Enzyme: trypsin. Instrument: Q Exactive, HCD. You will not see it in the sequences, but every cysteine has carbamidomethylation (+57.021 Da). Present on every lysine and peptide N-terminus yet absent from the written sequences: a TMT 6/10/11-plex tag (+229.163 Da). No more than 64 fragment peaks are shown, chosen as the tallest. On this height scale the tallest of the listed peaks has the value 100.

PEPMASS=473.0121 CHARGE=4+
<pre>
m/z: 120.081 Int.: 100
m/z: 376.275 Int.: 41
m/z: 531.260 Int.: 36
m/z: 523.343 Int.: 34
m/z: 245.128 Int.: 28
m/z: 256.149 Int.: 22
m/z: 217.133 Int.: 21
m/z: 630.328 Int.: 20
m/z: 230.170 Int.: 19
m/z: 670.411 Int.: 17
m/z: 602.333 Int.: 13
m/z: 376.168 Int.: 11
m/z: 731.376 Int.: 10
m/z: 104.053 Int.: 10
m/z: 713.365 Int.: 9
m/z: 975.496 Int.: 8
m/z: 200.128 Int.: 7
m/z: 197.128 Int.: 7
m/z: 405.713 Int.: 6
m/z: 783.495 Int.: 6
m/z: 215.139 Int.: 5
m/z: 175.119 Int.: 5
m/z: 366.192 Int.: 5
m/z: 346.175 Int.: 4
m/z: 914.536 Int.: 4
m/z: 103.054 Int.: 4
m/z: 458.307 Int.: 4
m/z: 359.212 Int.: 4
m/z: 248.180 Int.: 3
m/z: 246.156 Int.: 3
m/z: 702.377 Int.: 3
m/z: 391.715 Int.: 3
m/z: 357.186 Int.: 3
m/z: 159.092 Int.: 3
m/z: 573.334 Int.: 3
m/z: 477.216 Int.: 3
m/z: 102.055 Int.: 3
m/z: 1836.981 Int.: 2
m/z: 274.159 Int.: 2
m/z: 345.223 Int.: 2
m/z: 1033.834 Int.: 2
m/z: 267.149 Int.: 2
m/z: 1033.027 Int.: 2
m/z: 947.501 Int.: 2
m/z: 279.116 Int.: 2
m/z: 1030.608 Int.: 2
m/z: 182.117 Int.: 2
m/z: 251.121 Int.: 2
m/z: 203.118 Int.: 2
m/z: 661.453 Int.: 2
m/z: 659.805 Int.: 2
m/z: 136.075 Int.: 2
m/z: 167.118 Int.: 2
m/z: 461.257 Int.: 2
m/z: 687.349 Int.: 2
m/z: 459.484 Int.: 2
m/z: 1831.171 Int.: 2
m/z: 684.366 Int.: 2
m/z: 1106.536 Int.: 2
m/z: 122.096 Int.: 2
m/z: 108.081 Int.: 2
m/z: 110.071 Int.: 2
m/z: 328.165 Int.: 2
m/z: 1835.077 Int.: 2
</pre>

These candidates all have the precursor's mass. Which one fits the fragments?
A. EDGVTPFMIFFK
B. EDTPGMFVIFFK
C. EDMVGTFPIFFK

Option A, EDGVTPFMIFFK. How many b and y ions match? 11 for A, 6 for B and 6 for C.

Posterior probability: 0.99
Fragment matches: {"immonium E": 102.055, "immonium M": 104.053, "immonium F": 120.081, "int PF-28": 217.133, "cleaved tag": 230.170, "int PF": 245.128, "int FM-28": 251.121, "int FM": 279.116, "int TPF-18": 328.165, "int TPF": 346.175, "b1": 359.212, "int PFM": 376.168, "y1": 376.275, "int TPFM": 477.216, "y2": 523.343, "b3": 531.260, "a4": 602.333, "b4": 630.328, "y3": 670.411, "b5-18": 713.365, "b5": 731.376, "y4": 783.495, "y5": 914.536, "a7": 947.501, "b7": 975.496, "b8": 1106.536}